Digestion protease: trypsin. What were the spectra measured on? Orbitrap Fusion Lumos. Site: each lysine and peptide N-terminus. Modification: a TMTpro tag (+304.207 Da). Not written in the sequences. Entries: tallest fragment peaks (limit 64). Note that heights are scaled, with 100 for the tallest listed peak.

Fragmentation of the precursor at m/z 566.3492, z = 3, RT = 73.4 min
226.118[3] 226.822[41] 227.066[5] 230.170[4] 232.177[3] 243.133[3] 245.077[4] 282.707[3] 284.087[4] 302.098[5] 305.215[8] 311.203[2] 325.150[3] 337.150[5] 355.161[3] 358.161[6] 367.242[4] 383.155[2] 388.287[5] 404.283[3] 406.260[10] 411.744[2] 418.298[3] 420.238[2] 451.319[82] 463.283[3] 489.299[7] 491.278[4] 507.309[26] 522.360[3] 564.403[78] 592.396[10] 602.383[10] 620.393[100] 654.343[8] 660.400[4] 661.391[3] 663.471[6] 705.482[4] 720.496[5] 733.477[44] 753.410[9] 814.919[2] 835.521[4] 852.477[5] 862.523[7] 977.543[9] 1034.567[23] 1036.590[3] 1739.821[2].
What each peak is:
- 451.319: y1+ +K
- 564.403: y2+ +L
- 282.707: y2++
- 663.471: y3+ +V
- 720.496: y4+ +G
- 835.521: y5+ +N[Deamidated]
- 406.260: b1+ +T
- 507.309: b2+ +T
- 620.393: b3+ +L
- 733.477: b4+ +I
- 862.523: b5+ +E
- 977.543: b6+ +N[Deamidated]
- 1034.567: b7+ +G
- 489.299: b2-H2O+
- 602.383: b3-H2O+
- 592.396: a3+
- 705.482: a4+
- 227.066: int(EN[Deamidated]-H2O)
- 243.133: int(IE)
- 245.077: int(EN[Deamidated])
- 284.087: int(EN[Deamidated]G-H2O)
- 302.098: int(EN[Deamidated]G)
- 358.161: int(IEN[Deamidated])
- 305.215: intact tag
Candidate sequences:
  TTLIEN[Deamidated]GVLK (99%)
Chemical formula: C64[13C]14H135N13[15N]4O23 | Calculated monoisotopic mass: 1696.0268 Da | Intensity explained: 78% | Bond coverage: 9 of 9 | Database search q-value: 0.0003 | Protein match: Putative Zn-dependent protease (tldD, Q6MPA1) | Position in protein: 303-312 | Species: Bdellovibrio bacteriovorus | Measured neutral mass: 1696.026 Da